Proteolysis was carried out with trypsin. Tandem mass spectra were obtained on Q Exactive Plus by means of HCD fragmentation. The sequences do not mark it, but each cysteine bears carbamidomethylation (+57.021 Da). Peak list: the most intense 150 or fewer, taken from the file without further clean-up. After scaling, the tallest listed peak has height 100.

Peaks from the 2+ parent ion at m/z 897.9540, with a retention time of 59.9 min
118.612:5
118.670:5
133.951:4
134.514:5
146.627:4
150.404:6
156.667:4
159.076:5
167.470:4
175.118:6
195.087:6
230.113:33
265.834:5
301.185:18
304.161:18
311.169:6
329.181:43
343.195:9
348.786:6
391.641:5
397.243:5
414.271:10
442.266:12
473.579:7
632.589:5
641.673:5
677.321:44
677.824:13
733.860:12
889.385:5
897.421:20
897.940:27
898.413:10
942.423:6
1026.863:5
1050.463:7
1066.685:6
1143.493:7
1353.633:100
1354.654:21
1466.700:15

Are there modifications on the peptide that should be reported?
No modification to report.

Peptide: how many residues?
The peptide has 17 residues.

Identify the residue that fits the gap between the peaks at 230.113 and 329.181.
Taking the difference yields 99.068, in agreement with valine (V), residue mass 99.068.

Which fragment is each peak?
175.118 y1 | 304.161 y2 | 942.423 y8 | 1143.493 y10 | 1353.633 y12 | 677.321 y12++ | 1466.700 y13 | 733.860 y13++ | 159.076 b2 | 230.113 b3 | 329.181 b4 | 442.266 b5 | 311.169 b4-H2O | 301.185 a4 | 414.271 a5 | 677.824 y12++ isotope

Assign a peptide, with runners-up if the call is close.
SAAVLPISNGSLHEDER
Confidence in the match: very high